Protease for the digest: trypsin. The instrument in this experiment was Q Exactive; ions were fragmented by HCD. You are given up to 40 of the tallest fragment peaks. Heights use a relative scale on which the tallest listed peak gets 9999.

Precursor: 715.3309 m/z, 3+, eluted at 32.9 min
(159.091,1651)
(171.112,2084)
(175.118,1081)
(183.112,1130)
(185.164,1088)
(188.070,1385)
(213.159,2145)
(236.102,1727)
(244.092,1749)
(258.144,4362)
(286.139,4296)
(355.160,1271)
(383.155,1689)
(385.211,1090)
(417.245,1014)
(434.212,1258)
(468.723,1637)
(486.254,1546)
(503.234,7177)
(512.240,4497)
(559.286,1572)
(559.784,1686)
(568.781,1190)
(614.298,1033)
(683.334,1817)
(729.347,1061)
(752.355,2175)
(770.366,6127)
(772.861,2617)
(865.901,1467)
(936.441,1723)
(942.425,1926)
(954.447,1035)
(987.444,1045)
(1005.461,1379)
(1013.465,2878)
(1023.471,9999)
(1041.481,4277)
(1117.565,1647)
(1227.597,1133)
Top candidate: AVDQWSTETIASH(cam)EDIER, tentative, 50%; or AVDQWSTETIASHE(cam)DIER, doubtful, 15%; or AVDQWSTETIASHED(cam)IER, doubtful, 10%
Positional isomers that this scan does not fully resolve.
Precursor neutral mass: 2142.971 Da
Ions assigned (best match):
175.118 → y1
417.245 → y3
942.425 → y7
1013.465 → y8
1227.597 → y10
614.298 → y10^2
729.347 → y12^2
772.861 → y13^2
865.901 → y14^2
987.444 → y16^2
171.112 → b2
286.139 → b3
258.144 → a3
159.091 → imm(W)